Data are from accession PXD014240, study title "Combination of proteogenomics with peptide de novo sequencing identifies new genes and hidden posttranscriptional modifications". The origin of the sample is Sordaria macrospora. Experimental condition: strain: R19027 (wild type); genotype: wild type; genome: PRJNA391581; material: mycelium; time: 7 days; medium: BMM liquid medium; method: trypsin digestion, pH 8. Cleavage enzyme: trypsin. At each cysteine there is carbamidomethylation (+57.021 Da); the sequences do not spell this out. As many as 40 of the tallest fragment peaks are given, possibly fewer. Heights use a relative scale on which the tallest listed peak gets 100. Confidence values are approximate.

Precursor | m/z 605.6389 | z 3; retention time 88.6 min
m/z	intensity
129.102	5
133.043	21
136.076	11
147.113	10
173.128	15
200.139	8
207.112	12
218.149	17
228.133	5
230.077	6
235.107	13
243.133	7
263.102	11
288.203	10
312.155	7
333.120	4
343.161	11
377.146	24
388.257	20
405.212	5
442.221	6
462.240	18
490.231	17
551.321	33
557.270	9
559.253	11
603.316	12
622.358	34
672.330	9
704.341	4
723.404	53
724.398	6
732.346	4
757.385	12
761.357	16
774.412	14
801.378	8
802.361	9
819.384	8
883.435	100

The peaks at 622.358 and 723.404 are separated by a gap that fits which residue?
Subtraction gives 101.046, which matches the residue mass of threonine (T) (101.048).

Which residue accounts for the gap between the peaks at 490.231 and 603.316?
The difference is 113.085, which corresponds to leucine or isoleucine (L/I), residue mass 113.084.

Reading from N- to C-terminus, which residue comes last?
Lysine (K).

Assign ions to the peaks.
147.113 y1; 218.149 y2; 388.257 y4; 551.321 y5; 622.358 y6; 723.404 y7; 883.435 y8; 442.221 y8++; 263.102 b2; 377.146 b3; 490.231 b4; 603.316 b5; 819.384 b7; 129.102 y1-H2O; 200.139 y2-H2O; 801.378 b7-H2O; 802.361 b7-NH3; 235.107 a2; 228.133 internal NI; 230.077 internal DN; 243.133 internal LE; 333.120 internal CTA; 343.161 internal DNI; 405.212 internal AYGL; 133.043 imm. C(cam); 136.076 imm. Y

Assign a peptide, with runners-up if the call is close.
{"FDNILESICTAYGLAK": "99%"}

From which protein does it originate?
HECT-type E3 ubiquitin transferase (SMACR_06263, A0A8S8ZDN5), residues 63 to 78.